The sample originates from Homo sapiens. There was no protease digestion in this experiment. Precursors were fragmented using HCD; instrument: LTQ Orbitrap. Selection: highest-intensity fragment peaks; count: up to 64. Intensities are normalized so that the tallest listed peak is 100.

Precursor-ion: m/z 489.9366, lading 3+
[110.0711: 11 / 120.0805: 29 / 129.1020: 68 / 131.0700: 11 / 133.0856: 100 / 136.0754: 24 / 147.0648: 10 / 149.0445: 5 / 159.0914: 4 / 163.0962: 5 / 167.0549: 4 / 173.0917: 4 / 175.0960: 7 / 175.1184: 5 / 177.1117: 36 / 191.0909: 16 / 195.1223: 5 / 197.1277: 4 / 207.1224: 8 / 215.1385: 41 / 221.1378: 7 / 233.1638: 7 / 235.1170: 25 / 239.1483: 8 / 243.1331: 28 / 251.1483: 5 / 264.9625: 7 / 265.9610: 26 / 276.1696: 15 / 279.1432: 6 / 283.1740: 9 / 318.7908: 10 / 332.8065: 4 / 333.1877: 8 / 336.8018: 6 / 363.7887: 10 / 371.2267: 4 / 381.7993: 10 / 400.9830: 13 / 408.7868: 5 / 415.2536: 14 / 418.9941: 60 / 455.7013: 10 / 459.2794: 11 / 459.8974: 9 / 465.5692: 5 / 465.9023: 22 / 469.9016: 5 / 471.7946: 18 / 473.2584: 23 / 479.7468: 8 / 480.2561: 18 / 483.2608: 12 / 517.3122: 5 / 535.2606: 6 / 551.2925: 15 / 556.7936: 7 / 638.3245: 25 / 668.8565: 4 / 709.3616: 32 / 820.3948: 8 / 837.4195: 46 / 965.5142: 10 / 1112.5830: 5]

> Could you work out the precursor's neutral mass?
By the relation M = (m/z − 1.00728) × 3, M is 1466.788 Da.

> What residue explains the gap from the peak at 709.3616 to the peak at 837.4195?
The residue matching the gap of 128.0579 is glutamine (Q), residue mass 128.0586.

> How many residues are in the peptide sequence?
Residues: 13.

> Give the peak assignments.
| m/z | ion |
|---|---|
| 333.1877 | y(3) |
| 480.2561 | y(4) |
| 551.2925 | y(5) |
| 638.3245 | y(6) |
| 709.3616 | y(7) |
| 837.4195 | y(8) |
| 965.5142 | y(9) |
| 483.2608 | y(9)++ |
| 1112.5830 | y(10) |
| 556.7936 | y(10)++ |
| 243.1331 | b(2) |
| 820.3948 | y(8)-NH3 |
| 668.8565 | y(12)-H2O++ |
| 215.1385 | a(2) |
| 517.3122 | int(IFKQ) |
| 120.0805 | imm F |

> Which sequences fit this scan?
LEIFKQASAFSRA
Confidence in the match: firm

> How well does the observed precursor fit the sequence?
Computed m/z 489.9367, giving -0.1 ppm error.

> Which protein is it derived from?
Transforming growth factor-beta-induced protein ig-h3 (TGFBI, Q15582), residues 651 to 663.

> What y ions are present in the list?
y3, y4, y5, y6, y7, y8, y9 and y10.

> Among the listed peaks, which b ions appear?
b2.